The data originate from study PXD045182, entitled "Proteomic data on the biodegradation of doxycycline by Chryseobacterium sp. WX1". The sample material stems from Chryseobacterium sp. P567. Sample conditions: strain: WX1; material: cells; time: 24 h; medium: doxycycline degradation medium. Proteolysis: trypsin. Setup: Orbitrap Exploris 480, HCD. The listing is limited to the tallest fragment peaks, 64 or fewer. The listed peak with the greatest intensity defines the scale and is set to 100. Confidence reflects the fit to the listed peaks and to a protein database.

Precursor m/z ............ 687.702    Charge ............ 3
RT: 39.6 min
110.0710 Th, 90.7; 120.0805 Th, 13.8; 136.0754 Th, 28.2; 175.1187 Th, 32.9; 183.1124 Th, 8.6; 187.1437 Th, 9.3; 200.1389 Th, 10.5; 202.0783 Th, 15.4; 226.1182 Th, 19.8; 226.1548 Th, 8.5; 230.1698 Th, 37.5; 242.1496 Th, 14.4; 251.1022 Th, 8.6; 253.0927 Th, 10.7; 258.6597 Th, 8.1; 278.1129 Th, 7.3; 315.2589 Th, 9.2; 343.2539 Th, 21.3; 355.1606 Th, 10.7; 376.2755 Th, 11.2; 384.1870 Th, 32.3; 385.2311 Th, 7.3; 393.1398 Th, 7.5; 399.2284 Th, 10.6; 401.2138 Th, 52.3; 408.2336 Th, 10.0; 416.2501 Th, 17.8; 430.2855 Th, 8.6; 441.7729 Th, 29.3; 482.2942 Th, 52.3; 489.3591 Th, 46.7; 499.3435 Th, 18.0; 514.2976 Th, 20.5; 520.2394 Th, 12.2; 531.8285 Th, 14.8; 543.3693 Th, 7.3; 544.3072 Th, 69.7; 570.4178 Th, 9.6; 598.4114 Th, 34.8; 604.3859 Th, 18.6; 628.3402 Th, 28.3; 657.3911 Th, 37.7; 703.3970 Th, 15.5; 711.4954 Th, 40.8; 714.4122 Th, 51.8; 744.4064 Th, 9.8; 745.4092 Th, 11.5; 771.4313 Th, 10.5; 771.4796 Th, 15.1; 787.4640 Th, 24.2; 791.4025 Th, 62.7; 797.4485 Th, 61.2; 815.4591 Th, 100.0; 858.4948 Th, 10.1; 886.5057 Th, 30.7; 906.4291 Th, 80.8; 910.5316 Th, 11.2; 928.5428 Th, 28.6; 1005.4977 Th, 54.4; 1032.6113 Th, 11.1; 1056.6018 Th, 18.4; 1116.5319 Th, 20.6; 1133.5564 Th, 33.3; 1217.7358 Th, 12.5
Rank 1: (+229.16)-WQLGTIQVDYNLPER
Reliability: very strong, 99%
Lower-ranked matches: -
Mods: a TMT 6/10/11-plex tag on the N-terminus
Chemical formula: C91[13C]4H146N23[15N]O27
Calculated mass: 2060.0894 Da
Share of listed intensity explained: 57%
Observed mass: 2060.084 Da
Order taken from the database: P13-E14
Annotation:
815.46 b5
906.43 y7
544.31 b2
791.40 y6
797.45 b5-H2O
1005.50 y8
401.21 y3
714.41 b4
657.39 b3
230.17 tag ion
1133.56 y9
175.12 y1
384.19 y3-NH3
928.54 b6
628.34 y5
136.08 Imm-Y
787.46 a5
1116.53 y9-NH3
514.30 y4
1056.60 b7
416.25 b1
242.15 int(QL)
910.53 b6-H2O
393.14 int(DYN)
278.11 int(YN)